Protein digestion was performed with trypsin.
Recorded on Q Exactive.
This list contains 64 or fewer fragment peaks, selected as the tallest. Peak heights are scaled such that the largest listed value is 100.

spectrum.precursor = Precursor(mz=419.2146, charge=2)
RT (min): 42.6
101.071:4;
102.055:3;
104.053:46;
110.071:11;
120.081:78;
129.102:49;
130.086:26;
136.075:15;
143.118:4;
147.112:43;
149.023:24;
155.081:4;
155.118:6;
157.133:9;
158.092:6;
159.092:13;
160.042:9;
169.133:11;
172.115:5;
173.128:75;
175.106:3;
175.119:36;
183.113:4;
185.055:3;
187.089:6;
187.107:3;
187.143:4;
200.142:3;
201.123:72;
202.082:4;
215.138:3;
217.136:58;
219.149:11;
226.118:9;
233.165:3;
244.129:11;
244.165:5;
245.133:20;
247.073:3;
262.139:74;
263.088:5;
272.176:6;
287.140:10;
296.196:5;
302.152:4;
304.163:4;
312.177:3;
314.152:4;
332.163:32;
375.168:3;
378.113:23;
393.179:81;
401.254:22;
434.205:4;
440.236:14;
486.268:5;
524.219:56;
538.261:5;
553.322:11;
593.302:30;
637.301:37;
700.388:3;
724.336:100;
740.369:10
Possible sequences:
- ISLMMDK | high, 99%
PTMs: none; Elemental formula: C35H64N8O11S2; Calculated mass: 836.4136 Da; Explained intensity: 66%; Bond coverage: 6 of 6; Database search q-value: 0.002; Measured neutral mass: 836.415 Da
Explained peaks:
724.336,y6
393.179,y3
173.128,a2
262.139,y2
201.123,b2
217.136,internal-LM-CO
524.219,y4
129.102,y1-H2O
104.053,imm M
147.112,y1
637.301,y5
332.163,internal-SLM
130.086,y1-NH3
378.113,internal-MMD
245.133,internal-LM
244.129,y2-H2O
296.196,b3-H2O
263.088,internal-MM
183.113,b2-H2O
314.152,internal-SLM-H2O
375.168,y3-H2O
247.073,internal-MD